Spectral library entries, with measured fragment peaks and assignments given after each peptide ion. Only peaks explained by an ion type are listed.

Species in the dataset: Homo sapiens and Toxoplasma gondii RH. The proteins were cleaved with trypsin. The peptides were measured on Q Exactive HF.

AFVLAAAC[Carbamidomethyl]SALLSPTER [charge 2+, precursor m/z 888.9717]
120.0813 3 imm F
175.1196 4 y1+
191.1183 3 a2+
219.1134 6 b2+
318.1823 10 b3+
327.2038 1 int(LAAA)
360.2301 2 int(FVL)
431.2671 3 b4+
432.1887 1 int(C[Carbamidomethyl]SAL)
485.2367 6 y4-NH3+
502.2584 14 y4+
571.2885 3 y5-H2O+
573.3391 5 b6+
589.2960 28 y5+
702.3792 23 y6+
815.4674 22 y7+
886.5015 17 y8+
973.5343 44 y9+
1133.5643 82 y10+
1204.5997 98 y11+
1346.6757 100 y13+
1459.7570 27 y14+
Assignment confidence: 0.99

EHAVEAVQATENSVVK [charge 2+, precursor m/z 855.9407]
110.0719 2 imm H
129.1027 3 y1-H2O+
147.1132 3 y1+
209.1042 5 int(HA)
239.1147 2 a2+
246.1813 3 y2+
249.0990 15 b2-H2O+
267.1094 27 b2+
300.1562 2 int(AVE)
320.1357 17 b3-H2O+
338.1466 44 b3+
371.1924 3 int(AVEA)
409.2227 4 a4+
419.2043 10 b4-H2O+
432.2832 5 y4+
437.2149 14 b4+
529.2809 2 y10-NH3++
546.3263 14 y5+
548.2480 16 b5-H2O+
566.2581 17 b5+
574.2748 2 b11-H2O++
619.2844 20 b6-H2O+
637.2958 24 b6+
675.3719 10 y6+
718.3522 5 b7-H2O+
736.3654 20 b7+
847.4516 45 y8+
864.4286 14 b8+
917.4529 8 b9-H2O+
935.4609 15 b9+
958.4912 33 y9-NH3+
975.5125 49 y9+
1036.5013 11 b10+
1074.5851 56 y10+
1145.6191 78 y11+
1274.6602 100 y12+
1373.7294 75 y13+
1444.7701 91 y14+
Assignment confidence: 0.99

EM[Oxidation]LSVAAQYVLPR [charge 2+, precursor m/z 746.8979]
136.0761 8 imm Y
175.1194 9 y1+
259.0738 6 b2-H2O+
272.1727 6 y2+
277.0872 4 b2+
310.2136 3 int(VLP)
372.1575 4 b3-H2O+
385.2570 3 y3+
459.1933 3 b4-H2O+
558.2640 3 b5-H2O+
576.2730 3 b5+
647.3882 5 y5+
775.4486 6 y6+
846.4885 34 y7+
917.5233 100 y8+
1016.5853 27 y9+
1103.6141 72 y10+
1216.6982 38 y11+
Assignment confidence: 0.99

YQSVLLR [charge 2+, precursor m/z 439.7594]
136.0760 41 imm Y
158.0926 5 y1-NH3+
175.1194 24 y1+
271.1753 6 y2-NH3+
288.2032 9 y2+
292.1304 4 b2+
300.1943 2 int(SVL)
401.2860 6 y3+
587.3893 100 y5+
698.4199 37 y6-NH3+
715.4449 40 y6+
Assignment confidence: 0.98

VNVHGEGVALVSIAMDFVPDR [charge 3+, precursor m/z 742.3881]
110.0716 3 imm H
120.0812 19 imm F
173.1284 3 int(SI-CO)
175.1210 9 y1+
197.1292 4 int(VP)
201.1239 6 int(SI)
213.0886 2 int(PD)
214.1188 3 b2+
228.1359 5 int(GVA)
387.1973 11 y3+
633.3311 27 y5+
792.3986 47 b8+
863.4334 100 b9+
879.4128 69 y7+
950.4485 80 y8+
976.5322 40 b10+
1162.6079 46 b12+
Assignment confidence: 0.99

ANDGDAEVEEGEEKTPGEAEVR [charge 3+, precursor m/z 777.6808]
175.1194 3 y1+
186.0881 3 b2+
274.1877 3 y2+
301.1153 2 b3+
316.1147 3 int(DAE)
341.1096 2 b4-NH3+
359.1194 2 int(DGDA)
456.1386 4 b5-NH3+
474.2707 5 y4+
651.3243 8 y12++
660.3339 7 y6+
706.8439 4 y13-H2O++
715.8429 11 y13++
757.3862 100 y7+
771.3582 8 y14-H2O++
780.3658 24 y14++
820.8947 5 y15-H2O++
829.9003 37 y15++
840.4142 5 y8-H2O+
858.4338 51 y8+
885.4125 16 y16-H2O++
894.4225 30 y16++
929.9363 37 y17++
1006.9591 9 y19-H2O++
1015.9603 36 y19++
1073.4753 42 y20++
1115.5693 22 y10+
1301.6431 36 y12+
1430.6733 17 y13+
1559.7231 21 y14+
Assignment confidence: 0.99